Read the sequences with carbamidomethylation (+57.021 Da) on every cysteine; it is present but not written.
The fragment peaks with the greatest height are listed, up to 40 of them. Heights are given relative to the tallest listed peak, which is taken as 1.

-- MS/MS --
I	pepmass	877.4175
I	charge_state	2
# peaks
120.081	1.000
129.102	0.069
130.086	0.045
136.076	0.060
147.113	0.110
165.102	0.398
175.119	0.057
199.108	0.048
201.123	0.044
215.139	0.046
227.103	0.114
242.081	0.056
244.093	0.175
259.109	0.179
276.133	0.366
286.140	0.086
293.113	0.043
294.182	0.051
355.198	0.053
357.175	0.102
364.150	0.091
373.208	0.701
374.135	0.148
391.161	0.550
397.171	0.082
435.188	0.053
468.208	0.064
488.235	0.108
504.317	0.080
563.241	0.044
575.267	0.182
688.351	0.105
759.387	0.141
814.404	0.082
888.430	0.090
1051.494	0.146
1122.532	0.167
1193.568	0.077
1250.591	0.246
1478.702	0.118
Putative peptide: FQDLGAAYEALSDPEK
Estimated confidence: 0.99
Modifications: none; Molecular formula: C78H116N18O28; Calculated mass: 1752.8206 Da; Error: -0.1 ppm; Share of listed intensity explained: 83%; Backbone bonds with an ion: 13 of 15; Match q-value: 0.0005
Peak labels:
* 147.113 = y1
* 373.208 = y3
* 488.235 = y4
* 575.267 = y5
* 688.351 = y6
* 759.387 = y7
* 888.430 = y8
* 1051.494 = y9
* 1122.532 = y10
* 1193.568 = y11
* 1250.591 = y12
* 276.133 = b2
* 391.161 = b3
* 129.102 = y1-H2O
* 130.086 = y1-NH3
* 355.198 = y3-H2O
* 259.109 = b2-NH3
* 374.135 = b3-NH3
* 199.108 = internal PE-CO
* 201.123 = internal LS
* 227.103 = internal PE
* 244.093 = internal QD
* 286.140 = internal DLG
* 293.113 = internal YE
* 357.175 = internal QDL
* 364.150 = internal AYE
* 435.188 = internal AAYE
* 120.081 = immonium F
* 136.076 = immonium Y

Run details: Species in the dataset: Spodoptera frugiperda and Trichoplusia ni. The sample: strain: Sf21; material: cells; extract: tryptic peptides, high pH reversed-phase prefractionated; method: MaxQuant Andromeda peak list, HCD FTMS. The protein sample was treated with trypsin for digestion. Fragment peaks have been charge-reduced to 1+ wherever their charge could be determined.